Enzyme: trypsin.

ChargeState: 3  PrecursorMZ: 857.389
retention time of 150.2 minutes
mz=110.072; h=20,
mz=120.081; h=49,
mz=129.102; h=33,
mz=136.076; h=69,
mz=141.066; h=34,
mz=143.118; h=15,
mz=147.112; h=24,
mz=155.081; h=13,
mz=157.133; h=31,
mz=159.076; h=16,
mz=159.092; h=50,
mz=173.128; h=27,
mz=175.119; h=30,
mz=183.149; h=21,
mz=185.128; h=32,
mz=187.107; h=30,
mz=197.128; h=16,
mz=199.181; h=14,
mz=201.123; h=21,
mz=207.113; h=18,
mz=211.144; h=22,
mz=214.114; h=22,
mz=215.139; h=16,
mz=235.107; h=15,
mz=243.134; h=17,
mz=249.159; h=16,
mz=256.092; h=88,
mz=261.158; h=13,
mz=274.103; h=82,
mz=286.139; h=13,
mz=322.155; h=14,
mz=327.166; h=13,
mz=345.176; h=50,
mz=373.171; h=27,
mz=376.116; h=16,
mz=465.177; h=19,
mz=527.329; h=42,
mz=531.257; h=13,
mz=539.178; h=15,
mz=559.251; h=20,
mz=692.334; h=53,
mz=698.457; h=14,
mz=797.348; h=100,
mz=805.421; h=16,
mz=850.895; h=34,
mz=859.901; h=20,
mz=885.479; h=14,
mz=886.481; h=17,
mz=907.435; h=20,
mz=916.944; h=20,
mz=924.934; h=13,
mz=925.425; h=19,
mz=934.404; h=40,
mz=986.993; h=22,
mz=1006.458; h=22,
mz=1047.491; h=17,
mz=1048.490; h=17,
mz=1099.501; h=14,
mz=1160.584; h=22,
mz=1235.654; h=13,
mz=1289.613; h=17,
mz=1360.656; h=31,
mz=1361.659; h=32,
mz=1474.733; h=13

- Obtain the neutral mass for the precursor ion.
  Multiplying (m/z − 1.00728) by 3 gives a neutral mass of 2569.145 Da.

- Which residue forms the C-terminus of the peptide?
  That is lysine (K).

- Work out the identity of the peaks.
  147.112 (y1); 797.348 (y6); 934.404 (y7); 1047.491 (y8); 1160.584 (y9); 1289.613 (y10); 1360.656 (y11); 924.934 (y15 2+); 1006.458 (y16 2+); 1099.501 (y17 2+); 159.076 (b2); 274.103 (b3); 373.171 (b4); 559.251 (b5); 129.102 (y1-H2O); 141.066 (b2-H2O); 256.092 (b3-H2O); 345.176 (a4); 531.257 (a5); 157.133 (internal IA-CO); 185.128 (internal IA); 215.139 (internal EI-CO); 243.134 (internal EI); 376.116 (internal DME); 465.177 (internal WYD); 539.178 (internal YDME); 110.072 (imm. H); 136.076 (imm. Y); 159.092 (imm. W); 1048.490 (y8 13C); 1361.659 (y11 13C)

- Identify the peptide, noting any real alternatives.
  GTDVWYDMEIAELLHPEC(cam)TYK
ID confidence: 99%

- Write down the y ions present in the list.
  y1, y6, y7, y8, y9, y10, y11, y15, y16 and y17.

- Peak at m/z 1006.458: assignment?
  Identity of m/z 1006.458: y16 2+ - the last 16 residues (YDMEIAELLHPECTYK), charge 2+.